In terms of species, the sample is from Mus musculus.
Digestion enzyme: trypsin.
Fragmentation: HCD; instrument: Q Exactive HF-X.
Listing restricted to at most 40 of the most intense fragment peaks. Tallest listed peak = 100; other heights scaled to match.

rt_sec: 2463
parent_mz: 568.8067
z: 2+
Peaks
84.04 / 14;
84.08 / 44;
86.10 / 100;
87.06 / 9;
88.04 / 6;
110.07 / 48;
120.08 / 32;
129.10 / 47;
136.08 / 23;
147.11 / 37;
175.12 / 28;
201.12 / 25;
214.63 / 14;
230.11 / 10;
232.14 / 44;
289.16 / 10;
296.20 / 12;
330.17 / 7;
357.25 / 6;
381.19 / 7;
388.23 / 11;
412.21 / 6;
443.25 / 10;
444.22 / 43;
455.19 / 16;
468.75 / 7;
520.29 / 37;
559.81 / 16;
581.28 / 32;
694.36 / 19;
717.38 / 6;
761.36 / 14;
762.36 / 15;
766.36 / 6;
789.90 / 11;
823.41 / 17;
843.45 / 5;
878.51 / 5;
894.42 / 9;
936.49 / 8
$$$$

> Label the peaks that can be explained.
y1 (175.12), y2 (232.14), y4 (444.22), y5 (581.28), y6 (694.36), y7 (823.41), y7^2 (412.21), y8 (936.49), y8^2 (468.75), b2 (201.12), b4 (443.25), b3-H2O (296.20), internal SIE (330.17), imm E-H2O (84.04), imm L/I (86.10), imm D (88.04), imm H (110.07)

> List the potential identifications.
LSIELHPDGR
Probability: 0.99

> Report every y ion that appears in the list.
y1, y2, y4, y5, y6, y7 and y8.

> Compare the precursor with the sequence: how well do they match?
Since the calculated m/z is 568.8066, the error works out to +0.2 ppm.